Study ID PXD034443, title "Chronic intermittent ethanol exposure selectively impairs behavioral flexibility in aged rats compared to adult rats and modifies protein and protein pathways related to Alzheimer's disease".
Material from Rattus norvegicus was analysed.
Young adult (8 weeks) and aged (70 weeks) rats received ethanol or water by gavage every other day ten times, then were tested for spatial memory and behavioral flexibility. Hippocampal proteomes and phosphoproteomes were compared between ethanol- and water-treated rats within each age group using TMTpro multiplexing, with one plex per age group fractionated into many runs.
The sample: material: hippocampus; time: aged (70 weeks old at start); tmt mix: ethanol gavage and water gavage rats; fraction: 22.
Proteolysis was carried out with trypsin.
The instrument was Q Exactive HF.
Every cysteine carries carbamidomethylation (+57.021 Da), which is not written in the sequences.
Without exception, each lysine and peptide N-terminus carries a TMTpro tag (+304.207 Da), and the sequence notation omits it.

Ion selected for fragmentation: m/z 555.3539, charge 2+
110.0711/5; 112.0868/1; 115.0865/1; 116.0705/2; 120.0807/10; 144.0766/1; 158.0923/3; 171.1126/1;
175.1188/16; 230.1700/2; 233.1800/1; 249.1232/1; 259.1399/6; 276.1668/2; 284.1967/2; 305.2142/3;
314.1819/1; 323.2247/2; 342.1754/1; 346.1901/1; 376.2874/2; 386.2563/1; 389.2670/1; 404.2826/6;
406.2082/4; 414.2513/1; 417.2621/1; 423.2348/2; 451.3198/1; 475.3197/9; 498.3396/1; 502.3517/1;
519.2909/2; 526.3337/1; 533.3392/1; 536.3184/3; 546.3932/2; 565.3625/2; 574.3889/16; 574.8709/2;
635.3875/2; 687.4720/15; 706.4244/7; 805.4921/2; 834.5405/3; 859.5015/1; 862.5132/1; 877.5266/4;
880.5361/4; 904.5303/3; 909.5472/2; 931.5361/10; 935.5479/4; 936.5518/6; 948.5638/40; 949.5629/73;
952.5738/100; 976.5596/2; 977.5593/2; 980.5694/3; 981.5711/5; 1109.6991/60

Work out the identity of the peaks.
112.0868 → immonium R-NH3
120.0807 → immonium F
158.0923 → y(1)-NH3
175.1188 → y(1)
259.1399 → y(2)-NH3
276.1668 → y(2)
284.1967 → internal-AVL
305.2142 → cleaved tag
376.2874 → a(1)
404.2826 → b(1)
406.2082 → y(3)-NH3
423.2348 → y(3)
475.3197 → b(2)
519.2909 → y(4)-NH3
536.3184 → y(4)
546.3932 → a(3)
574.3889 → b(3)
635.3875 → y(5)
687.4720 → b(4)
706.4244 → y(6)
834.5405 → b(5)
1109.6991 → p

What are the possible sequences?
VAVLFTR
Certainty: 99%
Other contenders: nothing close

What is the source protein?
Zinc finger protein 354A (Znf354a, Q02975), residues 19 to 25; number of other genes with the same peptide: 5.